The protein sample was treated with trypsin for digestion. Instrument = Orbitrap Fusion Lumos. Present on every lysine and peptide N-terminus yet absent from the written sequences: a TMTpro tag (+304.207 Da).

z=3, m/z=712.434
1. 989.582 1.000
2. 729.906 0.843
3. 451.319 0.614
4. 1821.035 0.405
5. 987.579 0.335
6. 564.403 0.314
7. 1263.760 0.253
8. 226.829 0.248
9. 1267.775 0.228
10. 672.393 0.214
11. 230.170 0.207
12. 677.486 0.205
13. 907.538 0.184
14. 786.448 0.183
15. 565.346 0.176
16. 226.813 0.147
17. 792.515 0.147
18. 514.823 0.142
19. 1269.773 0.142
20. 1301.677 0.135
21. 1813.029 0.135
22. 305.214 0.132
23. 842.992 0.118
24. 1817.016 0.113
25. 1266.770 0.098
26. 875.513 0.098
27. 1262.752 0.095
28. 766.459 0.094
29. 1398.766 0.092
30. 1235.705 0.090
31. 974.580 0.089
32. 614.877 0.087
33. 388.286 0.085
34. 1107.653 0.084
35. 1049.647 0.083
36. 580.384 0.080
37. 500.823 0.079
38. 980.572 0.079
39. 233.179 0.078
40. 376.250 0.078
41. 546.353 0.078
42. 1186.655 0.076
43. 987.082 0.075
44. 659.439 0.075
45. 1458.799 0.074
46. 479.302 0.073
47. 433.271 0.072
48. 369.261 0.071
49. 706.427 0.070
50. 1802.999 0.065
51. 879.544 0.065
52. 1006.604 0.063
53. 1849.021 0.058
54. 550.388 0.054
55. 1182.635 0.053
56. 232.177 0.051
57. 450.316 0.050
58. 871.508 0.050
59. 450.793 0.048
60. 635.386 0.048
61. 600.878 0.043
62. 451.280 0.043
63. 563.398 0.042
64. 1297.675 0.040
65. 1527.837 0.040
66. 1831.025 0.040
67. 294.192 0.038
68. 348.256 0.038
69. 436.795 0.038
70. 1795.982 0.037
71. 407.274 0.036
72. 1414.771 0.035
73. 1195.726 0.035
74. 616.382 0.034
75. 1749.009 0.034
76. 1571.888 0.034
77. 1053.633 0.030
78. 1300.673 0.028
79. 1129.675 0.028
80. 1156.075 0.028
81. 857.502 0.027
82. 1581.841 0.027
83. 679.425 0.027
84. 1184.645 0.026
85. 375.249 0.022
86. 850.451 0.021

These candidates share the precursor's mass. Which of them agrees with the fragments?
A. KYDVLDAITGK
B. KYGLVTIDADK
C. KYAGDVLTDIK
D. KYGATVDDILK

D, i.e. KYGATVDDILK. Looking at matched b and y ions, we get 6 for A, 7 for B, 12 for C and 22 for D.

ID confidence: high
Labelled peaks: 451.319 = y1, 564.403 = y2, 677.486 = y3, 792.515 = y4, 907.538 = y5, 1006.604 = y6, 1107.653 = y7, 1235.705 = y9, 1398.766 = y10, 369.261 = b1(2+), 450.793 = b2(2+), 479.302 = b3(2+), 514.823 = b4(2+), 1129.675 = b5, 565.346 = b5(2+), 614.877 = b6(2+), 672.393 = b7(2+), 1458.799 = b8, 729.906 = b8(2+), 1571.888 = b9, 786.448 = b9(2+), 842.992 = b10(2+), 989.582 = y6-NH3, 706.427 = precursor-H2O(3+), 305.214 = intact tag
Apparently also in the isolation window: AGILSEVK/2 at m/z 712.95, with 433.271 = b2, 546.353 = b3, 550.388 = y2, 659.439 = b4, 679.425 = y3, 766.459 = y4, 875.513 = b6, 879.544 = y5, 974.580 = b7, 1049.647 = y7